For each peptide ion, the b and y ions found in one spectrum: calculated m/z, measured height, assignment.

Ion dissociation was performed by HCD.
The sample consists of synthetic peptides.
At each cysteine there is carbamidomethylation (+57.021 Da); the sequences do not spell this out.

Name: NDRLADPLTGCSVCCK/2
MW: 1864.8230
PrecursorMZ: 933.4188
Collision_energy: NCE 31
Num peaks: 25
147.113 4 y1
307.143 13 y2
386.178 2 b3
467.174 24 y3
498.759 4 b9++
499.262 3 b4
527.270 1 b10++
566.242 5 y4
570.299 6 b5
650.801 1 b12++
653.275 6 y5
685.326 100 b6
813.305 2 y6
818.884 8 y14++
870.327 11 y7
876.397 2 y15++
895.463 7 b8
971.374 9 y8
996.511 8 b9
1053.532 3 b10
1181.511 52 y10
1213.563 4 b11
1296.538 2 y11
1300.595 4 b12
1399.663 6 b13

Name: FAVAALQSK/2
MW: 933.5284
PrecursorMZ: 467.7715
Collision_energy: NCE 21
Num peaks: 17
147.113 1 y1
219.113 100 b2
234.145 4 y2
309.184 1 y6++
318.181 29 b3
358.719 30 y7++
362.203 5 y3
389.218 9 b4
394.237 1 y8++
460.255 5 b5
475.287 14 y4
546.325 33 y5
573.340 2 b6
617.362 75 y6
701.398 1 b7
716.430 77 y7
787.467 13 y8

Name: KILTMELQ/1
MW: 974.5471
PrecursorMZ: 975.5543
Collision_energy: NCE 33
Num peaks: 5
147.076 100 y1
260.160 13 y2
587.359 21 b5
716.401 18 b6
829.485 18 b7